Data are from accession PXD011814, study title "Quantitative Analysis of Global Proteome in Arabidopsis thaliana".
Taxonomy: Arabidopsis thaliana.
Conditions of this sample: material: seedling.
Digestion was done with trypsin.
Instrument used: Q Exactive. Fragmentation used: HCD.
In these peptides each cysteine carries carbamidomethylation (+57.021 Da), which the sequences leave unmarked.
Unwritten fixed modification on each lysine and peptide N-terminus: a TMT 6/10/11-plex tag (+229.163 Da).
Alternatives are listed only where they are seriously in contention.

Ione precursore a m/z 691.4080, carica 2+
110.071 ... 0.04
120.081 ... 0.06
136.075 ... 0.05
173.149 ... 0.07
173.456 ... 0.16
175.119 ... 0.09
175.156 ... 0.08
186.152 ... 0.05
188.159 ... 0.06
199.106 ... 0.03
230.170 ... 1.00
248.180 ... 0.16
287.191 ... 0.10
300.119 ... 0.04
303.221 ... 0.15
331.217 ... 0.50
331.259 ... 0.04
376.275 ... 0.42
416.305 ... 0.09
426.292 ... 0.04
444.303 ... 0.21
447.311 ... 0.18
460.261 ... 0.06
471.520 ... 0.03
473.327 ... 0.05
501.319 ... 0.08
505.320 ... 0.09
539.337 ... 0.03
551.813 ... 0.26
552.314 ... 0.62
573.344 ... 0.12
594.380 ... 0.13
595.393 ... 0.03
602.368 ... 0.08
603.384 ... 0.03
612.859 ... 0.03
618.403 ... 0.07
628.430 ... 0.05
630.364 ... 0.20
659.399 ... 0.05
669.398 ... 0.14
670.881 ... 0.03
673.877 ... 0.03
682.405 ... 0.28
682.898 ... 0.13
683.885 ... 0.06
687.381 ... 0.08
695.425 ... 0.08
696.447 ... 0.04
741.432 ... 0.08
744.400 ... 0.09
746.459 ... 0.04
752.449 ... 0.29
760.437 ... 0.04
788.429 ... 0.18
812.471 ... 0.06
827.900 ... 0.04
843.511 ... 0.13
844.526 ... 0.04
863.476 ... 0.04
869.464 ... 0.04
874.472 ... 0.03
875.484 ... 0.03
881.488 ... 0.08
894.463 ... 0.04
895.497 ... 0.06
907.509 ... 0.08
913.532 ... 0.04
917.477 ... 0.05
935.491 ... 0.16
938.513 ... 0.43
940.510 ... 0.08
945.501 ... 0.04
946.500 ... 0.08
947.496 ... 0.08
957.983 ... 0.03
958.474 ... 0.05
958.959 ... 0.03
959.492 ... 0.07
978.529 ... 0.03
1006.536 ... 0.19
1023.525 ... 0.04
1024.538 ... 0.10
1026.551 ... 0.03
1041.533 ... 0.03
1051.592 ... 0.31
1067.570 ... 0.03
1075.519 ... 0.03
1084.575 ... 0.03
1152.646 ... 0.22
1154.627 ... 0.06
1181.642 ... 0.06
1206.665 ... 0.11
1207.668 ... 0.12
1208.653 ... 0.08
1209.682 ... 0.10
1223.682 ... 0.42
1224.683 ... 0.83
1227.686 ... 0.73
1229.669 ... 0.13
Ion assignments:
376.28 → y_1+ +K
447.31 → y_2+ +A
594.38 → y_3+ +F
695.43 → y_4+ +T
752.45 → y_5+ +G
881.49 → y_6+ +E
938.51 → y_7+ +G
1051.59 → y_8+ +I
331.22 → b_1+ +T
444.30 → b_2+ +I
501.32 → b_3+ +G
630.36 → b_4+ +E
687.38 → b_5+ +G
788.43 → b_6+ +T
935.49 → b_7+ +F
1006.54 → b_8+ +A
863.48 → y_6-H2O+
426.29 → b_2-H2O+
917.48 → b_7-H2O+
303.22 → a_1+
416.31 → a_2+
473.33 → a_3+
602.37 → a_4+
760.44 → a_6+
907.51 → a_7+
682.41 → parent-H2O++
682.90 → parent-NH3++
120.08 → Imm-F
230.17 → intact tag
Possible peptides:
1. TIGEGTFAK - 90%
2. TLGEGTFAK - 10%
Leucine and isoleucine cannot be told apart here.
Precursor mass error: -0.3 ppm
Intensity explained: 44%
Backbone bonds with an ion: 8 of 8
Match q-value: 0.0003
Stretches of unproven order: none